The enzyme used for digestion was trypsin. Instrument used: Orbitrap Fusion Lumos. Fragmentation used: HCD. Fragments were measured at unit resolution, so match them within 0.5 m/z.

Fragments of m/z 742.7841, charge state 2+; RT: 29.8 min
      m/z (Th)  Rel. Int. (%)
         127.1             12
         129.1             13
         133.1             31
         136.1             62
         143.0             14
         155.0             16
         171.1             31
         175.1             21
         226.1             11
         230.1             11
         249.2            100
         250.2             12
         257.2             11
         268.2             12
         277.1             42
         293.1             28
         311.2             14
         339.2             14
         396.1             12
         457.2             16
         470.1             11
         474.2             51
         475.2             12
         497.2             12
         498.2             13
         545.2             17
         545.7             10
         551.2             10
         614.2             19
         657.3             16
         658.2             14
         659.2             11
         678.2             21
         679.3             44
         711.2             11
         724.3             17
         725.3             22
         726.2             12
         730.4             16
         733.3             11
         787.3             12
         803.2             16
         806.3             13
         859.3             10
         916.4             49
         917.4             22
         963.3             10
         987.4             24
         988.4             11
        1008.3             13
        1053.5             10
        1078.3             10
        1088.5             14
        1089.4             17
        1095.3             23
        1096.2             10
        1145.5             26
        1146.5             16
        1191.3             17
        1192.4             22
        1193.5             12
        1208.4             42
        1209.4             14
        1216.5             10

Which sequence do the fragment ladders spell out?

The precursor's neutral mass is 1483.554 Da, given m/z 742.7841 and charge 2+.

From the C-terminus, the y series, with water plus one proton (19.018) as its origin:
y1 133.1: +114.1 = N
y2 293.1: +160.0 = C(+57.02)
y4 551.2: +258.1 = tentatively E + E
y5 711.2: +160.0 = C(+57.02)
y7 1008.3: +297.1 = a gap consistent with C(+57.02) + H
y8 1095.3: +87.0 = S
y9 1208.4: +113.1 = L/I
From the last y ion to the whole peptide (MH+): 276.2 = a gap consistent with E + F, or E + M(+15.99), or L/I + Y

b ions read from the N-terminal end; the starting point is a proton (1.007):
b2 277.1: +276.1 = a gap consistent with E + F, or E + M(+15.99), or L/I + Y
b? 1192.4: +915.3 = an unresolved gap
MH+ - H2O - last b ion: 274.2 = a gap consistent with C(+57.02) + N, or H + H

These singly charged ions give only part of the sequence: (276.1 Da)LS(297.1 Da)C[Carbamidomethyl](258.1 Da)C[Carbamidomethyl]N. L = Leu or Ile.

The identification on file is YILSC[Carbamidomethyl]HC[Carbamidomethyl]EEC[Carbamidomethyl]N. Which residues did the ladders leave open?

Gap 276.1 -> YI (276.147)
Gap 297.1 -> C[Carbamidomethyl]H (297.090)
Gap 258.1 -> EE (258.085)
Its calculated mass is 1483.553 Da, and the precursor gives 1483.554.

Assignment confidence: 0.99
Annotated peaks: 133.1: y1, 293.1: y2, 551.2: y4, 711.2: y5, 1008.3: y7, 1095.3: y8, 1208.4: y9, 277.1: b2, 1192.4: b9, 1078.3: y8-NH3, 1191.3: y9-NH3, 916.4: b7-H2O, 249.2: a2, 917.4: b7-H2O isotope, 1096.2: y8 isotope, 1193.5: b9 isotope, 1209.4: y9 isotope